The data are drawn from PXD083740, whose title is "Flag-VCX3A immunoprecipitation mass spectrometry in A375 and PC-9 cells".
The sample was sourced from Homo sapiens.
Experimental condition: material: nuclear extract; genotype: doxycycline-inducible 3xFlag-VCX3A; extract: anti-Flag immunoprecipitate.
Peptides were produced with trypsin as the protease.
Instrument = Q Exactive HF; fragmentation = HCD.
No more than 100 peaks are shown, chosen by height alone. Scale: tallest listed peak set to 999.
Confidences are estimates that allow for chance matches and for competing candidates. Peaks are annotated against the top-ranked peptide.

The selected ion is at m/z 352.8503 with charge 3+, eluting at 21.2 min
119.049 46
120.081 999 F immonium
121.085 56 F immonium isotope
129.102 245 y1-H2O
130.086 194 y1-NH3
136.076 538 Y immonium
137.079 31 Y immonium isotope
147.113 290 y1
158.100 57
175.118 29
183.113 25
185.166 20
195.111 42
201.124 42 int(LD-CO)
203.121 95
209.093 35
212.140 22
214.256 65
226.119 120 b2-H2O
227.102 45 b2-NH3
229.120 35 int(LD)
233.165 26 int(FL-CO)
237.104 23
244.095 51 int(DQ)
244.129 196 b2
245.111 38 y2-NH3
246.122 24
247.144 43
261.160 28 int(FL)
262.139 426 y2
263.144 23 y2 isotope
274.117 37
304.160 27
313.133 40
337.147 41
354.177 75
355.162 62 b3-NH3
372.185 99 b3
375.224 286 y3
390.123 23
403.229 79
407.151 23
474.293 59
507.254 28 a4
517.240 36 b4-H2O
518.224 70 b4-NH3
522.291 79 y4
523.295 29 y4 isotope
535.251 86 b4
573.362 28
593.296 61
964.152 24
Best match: KDQYFLDK
How sure: almost certain, 99%
Mods: none
Monoisotopic mass: 1055.5288 Da
Precursor error: +0.3 ppm
Share of listed intensity explained: 80%
Cleavages seen: 6 of 7
Precursor neutral mass: 1055.529 Da
Order not shown by the fragments: K1-D2